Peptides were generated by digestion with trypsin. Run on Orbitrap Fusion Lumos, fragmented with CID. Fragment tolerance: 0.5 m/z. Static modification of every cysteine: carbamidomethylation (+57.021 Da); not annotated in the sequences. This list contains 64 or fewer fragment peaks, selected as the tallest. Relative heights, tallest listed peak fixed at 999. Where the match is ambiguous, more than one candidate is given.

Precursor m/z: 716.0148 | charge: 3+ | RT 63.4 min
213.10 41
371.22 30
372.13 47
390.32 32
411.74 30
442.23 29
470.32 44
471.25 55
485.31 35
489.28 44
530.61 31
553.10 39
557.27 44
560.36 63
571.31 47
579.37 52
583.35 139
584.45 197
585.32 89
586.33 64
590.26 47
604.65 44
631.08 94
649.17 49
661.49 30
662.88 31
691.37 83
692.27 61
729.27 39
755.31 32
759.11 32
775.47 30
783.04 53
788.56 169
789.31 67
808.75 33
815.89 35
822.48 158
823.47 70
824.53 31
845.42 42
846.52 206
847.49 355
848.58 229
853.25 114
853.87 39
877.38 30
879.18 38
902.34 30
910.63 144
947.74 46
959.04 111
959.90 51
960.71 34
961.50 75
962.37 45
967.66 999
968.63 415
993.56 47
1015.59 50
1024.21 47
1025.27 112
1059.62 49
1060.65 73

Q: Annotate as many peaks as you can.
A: y3 +HAY at 390.32, y4 +V at 489.28, y5 +T at 590.26, y6 +T at 691.37, y7 +M at 822.48, y14 2+ at 788.56, y15 2+ +E at 853.25, y16 2+ +D at 910.63, y17 2+ +N at 967.66, y18 2+ +L at 1024.21, b2 +VL at 213.10, b4 +ND at 442.23, b5 +E at 571.31, b7 +FG at 775.47, b12 2+ at 662.88, b16 2+ at 879.18, y7 isotope at 823.47

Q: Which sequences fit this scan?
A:
  VLNDEFGIEHGIMTTVHAY (confidence 0.99)

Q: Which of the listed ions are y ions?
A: y3, y4, y5, y6, y7, y14, y15, y16, y17 and y18.

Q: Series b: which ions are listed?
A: b2, b4, b5, b7, b12 and b16.

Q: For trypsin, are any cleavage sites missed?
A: Zero.

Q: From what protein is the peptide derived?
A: Glyceraldehyde-3-phosphate dehydrogenase (H641_06730, U1EWK7), residues 164 to 182.